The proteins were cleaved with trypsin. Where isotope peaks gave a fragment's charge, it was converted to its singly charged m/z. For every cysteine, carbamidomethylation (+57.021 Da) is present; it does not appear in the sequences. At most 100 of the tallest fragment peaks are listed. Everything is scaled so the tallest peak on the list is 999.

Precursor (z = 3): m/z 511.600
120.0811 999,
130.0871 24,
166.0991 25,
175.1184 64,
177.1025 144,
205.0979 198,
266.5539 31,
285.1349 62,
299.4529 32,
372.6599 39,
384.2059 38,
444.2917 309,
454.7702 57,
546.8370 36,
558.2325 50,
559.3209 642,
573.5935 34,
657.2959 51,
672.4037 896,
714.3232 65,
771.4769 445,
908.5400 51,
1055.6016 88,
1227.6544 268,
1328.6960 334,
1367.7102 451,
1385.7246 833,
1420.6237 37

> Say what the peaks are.
175.1184 (y1); 444.2917 (y4); 559.3209 (y5); 672.4037 (y6); 771.4769 (y7); 908.5400 (y8); 454.7702 (y8²⁺); 1055.6016 (y9); 1227.6544 (y11); 1328.6960 (y12); 1385.7246 (y13); 205.0979 (b2); 1367.7102 (y13-H2O); 372.6599 (b7-H2O²⁺); 177.1025 (a2); 285.1349 (internal FH); 384.2059 (internal FHV); 120.0811 (immonium F)

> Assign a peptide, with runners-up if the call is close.
FGTGDFHVIN(deam)GVLR, probability 99%

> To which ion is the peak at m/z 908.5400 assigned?
At m/z 908.5400: y8, corresponding to the last 8 residues (HVINGVLR), charge 1+.

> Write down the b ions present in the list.
b2.